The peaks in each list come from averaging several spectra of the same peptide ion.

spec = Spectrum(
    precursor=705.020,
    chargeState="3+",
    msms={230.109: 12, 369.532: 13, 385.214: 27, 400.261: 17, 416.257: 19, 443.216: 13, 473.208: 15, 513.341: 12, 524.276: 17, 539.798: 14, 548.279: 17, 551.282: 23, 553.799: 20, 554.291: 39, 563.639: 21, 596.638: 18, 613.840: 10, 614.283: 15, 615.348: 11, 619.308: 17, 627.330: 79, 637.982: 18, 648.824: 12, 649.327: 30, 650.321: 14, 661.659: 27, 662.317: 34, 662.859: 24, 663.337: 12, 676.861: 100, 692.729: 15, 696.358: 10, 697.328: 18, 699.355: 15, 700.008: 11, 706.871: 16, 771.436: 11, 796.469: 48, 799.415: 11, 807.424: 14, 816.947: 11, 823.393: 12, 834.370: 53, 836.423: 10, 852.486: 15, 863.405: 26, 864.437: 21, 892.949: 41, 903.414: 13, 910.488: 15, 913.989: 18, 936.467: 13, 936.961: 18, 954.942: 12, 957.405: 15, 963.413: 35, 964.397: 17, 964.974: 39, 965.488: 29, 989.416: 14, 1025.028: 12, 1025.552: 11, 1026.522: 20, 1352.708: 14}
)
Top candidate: [Acetyl]-AAGSGGGGFLGDVNDPWLKPR 0.99
Molecular formula: C94H141N27O29; Explained intensity: 28%; Bonds covered: 11 of 20; Stretches of unproven order: A1-A2, G8-L10, G11-D12, N14-D15, P16-W17, K19-R21
Peaks accounted for: 400.261 = y3 | 513.341 = y4 | 553.799 = y9-H2O 2+ | 554.291 = y9-NH3 2+ | 648.824 = y11 2+ | 696.358 = y12-H2O 2+ | 699.355 = prec-NH3 3+ | 796.469 = y6 | 807.424 = y14 2+ | 864.437 = y16 2+ | 892.949 = y17 2+ | 936.467 = y18 2+ | 936.961 = y18 2+ 13C | 964.974 = y19 2+ | 965.488 = y19 2+ 13C | 989.416 = b12 | 1025.552 = y8

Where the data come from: The sample was prepared from Zea mays. Dissociation method: CID.